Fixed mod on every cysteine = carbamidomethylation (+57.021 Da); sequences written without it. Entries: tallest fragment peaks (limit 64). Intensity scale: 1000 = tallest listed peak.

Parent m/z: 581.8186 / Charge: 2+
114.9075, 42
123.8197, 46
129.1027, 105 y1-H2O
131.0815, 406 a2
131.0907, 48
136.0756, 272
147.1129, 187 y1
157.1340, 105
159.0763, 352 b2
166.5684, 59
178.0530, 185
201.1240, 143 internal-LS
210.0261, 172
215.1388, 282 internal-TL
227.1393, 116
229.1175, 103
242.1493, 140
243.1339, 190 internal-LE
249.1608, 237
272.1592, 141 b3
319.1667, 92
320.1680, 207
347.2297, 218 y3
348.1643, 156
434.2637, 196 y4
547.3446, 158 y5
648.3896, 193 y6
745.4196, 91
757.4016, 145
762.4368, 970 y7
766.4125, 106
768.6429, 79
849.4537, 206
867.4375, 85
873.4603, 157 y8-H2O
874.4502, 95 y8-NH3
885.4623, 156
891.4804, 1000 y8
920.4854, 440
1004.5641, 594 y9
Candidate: SALENTLSSLK [secure, 99%]
Error: -1.3 ppm
Matched intensity: 62%
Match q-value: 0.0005
Measured neutral mass: 1161.623 Da
Stretches of unproven order: S1-A2, S9-L10

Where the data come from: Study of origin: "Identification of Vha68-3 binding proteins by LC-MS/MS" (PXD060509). The sample was taken from Drosophila melanogaster. The sample: strain: S2 cell line; material: cells; extract: anti-HA immunoprecipitate, in-gel digest. The proteins underwent trypsin digestion. Spectrometer: Orbitrap Fusion Lumos. Where isotope peaks gave a fragment's charge, it was converted to its singly charged m/z.